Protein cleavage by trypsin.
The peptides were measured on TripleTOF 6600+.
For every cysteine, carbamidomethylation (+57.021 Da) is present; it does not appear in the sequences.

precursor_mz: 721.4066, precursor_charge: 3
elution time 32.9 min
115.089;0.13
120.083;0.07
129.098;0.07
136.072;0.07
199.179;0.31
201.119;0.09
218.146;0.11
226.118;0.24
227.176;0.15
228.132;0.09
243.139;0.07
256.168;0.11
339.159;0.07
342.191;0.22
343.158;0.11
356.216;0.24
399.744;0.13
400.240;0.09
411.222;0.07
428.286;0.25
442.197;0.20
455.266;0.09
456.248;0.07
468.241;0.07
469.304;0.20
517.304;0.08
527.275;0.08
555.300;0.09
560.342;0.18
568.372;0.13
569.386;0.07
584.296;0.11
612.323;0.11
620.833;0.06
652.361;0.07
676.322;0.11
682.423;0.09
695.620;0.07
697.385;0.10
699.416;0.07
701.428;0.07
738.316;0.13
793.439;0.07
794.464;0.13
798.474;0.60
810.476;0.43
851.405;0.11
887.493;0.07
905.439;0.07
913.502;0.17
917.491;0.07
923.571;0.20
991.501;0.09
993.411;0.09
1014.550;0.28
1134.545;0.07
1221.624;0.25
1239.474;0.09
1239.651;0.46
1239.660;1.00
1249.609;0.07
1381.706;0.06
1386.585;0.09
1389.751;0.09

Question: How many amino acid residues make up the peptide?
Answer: 20 residues long.

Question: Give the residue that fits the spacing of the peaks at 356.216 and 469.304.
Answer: gap=113.088; residue=leucine or isoleucine (L/I); residue mass=113.084

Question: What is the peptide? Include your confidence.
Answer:
  LIELVNQLPQTDPALADLAK | almost certain, 99%

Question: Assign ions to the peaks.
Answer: 1239.660 y12 | 798.474 y8 | 810.476 b7 | 199.179 a2 | 1014.550 y10 | 356.216 b3 | 226.118 internal-PQ | 469.304 b4 | 923.571 b8 | 442.197 internal-PQTD | 913.502 y9 | 227.176 b2 | 568.372 b5 | 399.744 y8(2+) | 256.168 internal-ALA | 455.266 internal-LVNQ | 682.423 b6 | 517.304 y5 | 456.248 internal-ELVN | 701.428 y7 | 793.439 b7-NH3